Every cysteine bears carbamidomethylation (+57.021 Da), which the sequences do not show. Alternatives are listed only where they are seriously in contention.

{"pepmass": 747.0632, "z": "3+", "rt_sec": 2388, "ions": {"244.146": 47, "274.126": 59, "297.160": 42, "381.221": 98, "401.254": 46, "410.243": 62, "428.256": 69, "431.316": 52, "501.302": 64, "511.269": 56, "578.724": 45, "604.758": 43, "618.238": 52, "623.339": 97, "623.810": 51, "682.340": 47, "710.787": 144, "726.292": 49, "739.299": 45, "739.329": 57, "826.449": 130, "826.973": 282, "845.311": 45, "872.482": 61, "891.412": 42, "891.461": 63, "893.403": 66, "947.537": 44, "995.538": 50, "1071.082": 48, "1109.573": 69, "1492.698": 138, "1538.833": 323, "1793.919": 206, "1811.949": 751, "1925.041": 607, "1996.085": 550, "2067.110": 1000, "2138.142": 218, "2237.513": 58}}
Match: TAAALCLTTVKNEDKLEFSK
Confidence: fairly confident
Mods: only the fixed ones; Error: +5.0 ppm; Intensity explained: 72%; Precursor neutral mass: 2238.168 Da
Marked peaks: y3 = 381.221, y5 = 623.339, y9 = 1109.573, y13 = 1538.833, y14++ = 826.449, y15 = 1811.949, y16 = 1925.041, y17 = 1996.085, y18 = 2067.110, y19 = 2138.142, b5 = 428.256, y15-H2O = 1793.919, b4-H2O = 297.160, b5-H2O = 410.243, LC internal = 274.126

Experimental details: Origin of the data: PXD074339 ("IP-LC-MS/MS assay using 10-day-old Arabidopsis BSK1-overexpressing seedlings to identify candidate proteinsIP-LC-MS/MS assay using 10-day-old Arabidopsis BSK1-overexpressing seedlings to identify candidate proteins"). organism=Arabidopsis thaliana. Sample conditions: material: seedlings; time: 10 days; extract: anti-GFP immunoprecipitation. The protein sample was treated with trypsin for digestion. Acquisition: CID on timsTOF Pro.